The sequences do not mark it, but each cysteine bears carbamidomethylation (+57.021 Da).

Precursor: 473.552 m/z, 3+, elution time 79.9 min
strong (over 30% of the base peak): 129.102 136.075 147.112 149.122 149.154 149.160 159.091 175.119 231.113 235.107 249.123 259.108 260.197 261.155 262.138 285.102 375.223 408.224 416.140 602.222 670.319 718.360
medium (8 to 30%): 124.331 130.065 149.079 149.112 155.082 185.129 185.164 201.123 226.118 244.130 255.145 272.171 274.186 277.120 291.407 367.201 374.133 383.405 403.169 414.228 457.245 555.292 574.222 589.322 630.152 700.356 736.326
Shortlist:
1. M(+15.99)HMWVEDVLDK - 0.98
PTMs: oxidation on M1; Matched intensity: 34%; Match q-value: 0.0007; Protein: Prenylcysteine oxidase 1 (PCYOX1, Q9UHG3); Protein positions: 152-162; Taxon: Homo sapiens; Measured neutral mass: 1417.634 Da; Residues the ladder does not order: M1-H2, D7-V8
Peak assignments: 129.102 -> y1-18, 147.112 -> y1, 159.091 -> immonium W, 244.130 -> y2-18, 262.138 -> y2, 285.102 -> b2, 375.223 -> y3, 416.140 -> b3, 574.222 -> a4, 589.322 -> y5, 602.222 -> b4, 700.356 -> y6-18, 718.360 -> y6

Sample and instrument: Sample source (organism): Homo sapiens. Conditions of this sample: material: retinal pigment epithelium, organelle-enriched fraction; clinical group: no AMD (Minnesota Grading System stage 1). The digest was prepared with trypsin. The peptides were measured on Orbitrap Fusion Lumos.